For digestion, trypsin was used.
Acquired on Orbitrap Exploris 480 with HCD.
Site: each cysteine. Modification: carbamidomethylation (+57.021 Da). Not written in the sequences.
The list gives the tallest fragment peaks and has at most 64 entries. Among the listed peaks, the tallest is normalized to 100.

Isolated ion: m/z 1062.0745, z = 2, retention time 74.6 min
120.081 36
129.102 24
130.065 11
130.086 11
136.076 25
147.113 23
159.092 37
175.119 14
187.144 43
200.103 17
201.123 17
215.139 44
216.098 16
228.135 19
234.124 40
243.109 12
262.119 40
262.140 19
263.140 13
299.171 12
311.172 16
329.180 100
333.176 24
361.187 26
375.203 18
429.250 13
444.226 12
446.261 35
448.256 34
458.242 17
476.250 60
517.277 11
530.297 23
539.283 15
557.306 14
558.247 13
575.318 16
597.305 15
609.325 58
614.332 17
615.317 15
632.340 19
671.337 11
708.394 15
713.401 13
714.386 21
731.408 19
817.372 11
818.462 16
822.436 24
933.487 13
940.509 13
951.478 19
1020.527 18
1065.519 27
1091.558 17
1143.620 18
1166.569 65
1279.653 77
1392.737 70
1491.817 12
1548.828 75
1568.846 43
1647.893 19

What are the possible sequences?
TLNFVGVIITNENVYLADK
Probability correct: 99%
Could also be: nothing close

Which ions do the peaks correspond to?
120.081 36 F immonium
129.102 24 y1-H2O
130.065 11 n/a
130.086 11 y1-NH3
136.076 25 Y immonium
147.113 23 y1
159.092 37 n/a
175.119 14 n/a
187.144 43 a2
200.103 17 n/a
201.123 17 n/a
215.139 44 b2
216.098 16 int TN
228.135 19 int LN
234.124 40 int NF-CO
243.109 12 n/a
262.119 40 int NF
262.140 19 y2
263.140 13 int VY
299.171 12 n/a
311.172 16 b3-H2O
329.180 100 b3
333.176 24 y3
361.187 26 int NFV
375.203 18 int LNF
429.250 13 n/a
444.226 12 n/a
446.261 35 y4
448.256 34 a4
458.242 17 b4-H2O
476.250 60 b4
517.277 11 n/a
530.297 23 n/a
539.283 15 n/a
557.306 14 b5-H2O
558.247 13 n/a
575.318 16 b5
597.305 15 n/a
609.325 58 y5
614.332 17 b6-H2O
615.317 15 b6-NH3
632.340 19 b6
671.337 11 n/a
708.394 15 y6
713.401 13 b7-H2O
714.386 21 b7-NH3
731.408 19 b7
817.372 11 n/a
818.462 16 n/a
822.436 24 y7
933.487 13 n/a
940.509 13 n/a
951.478 19 y8
1020.527 18 n/a
1065.519 27 y9
1091.558 17 n/a
1143.620 18 n/a
1166.569 65 y10
1279.653 77 y11
1392.737 70 y12
1491.817 12 y13
1548.828 75 y14
1568.846 43 n/a
1647.893 19 y15

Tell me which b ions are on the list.
b2, b3, b4, b5, b6 and b7.

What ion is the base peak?
The ion observed at m/z 329.180 is b3. It represents the first 3 residues (TLN), charge 1+.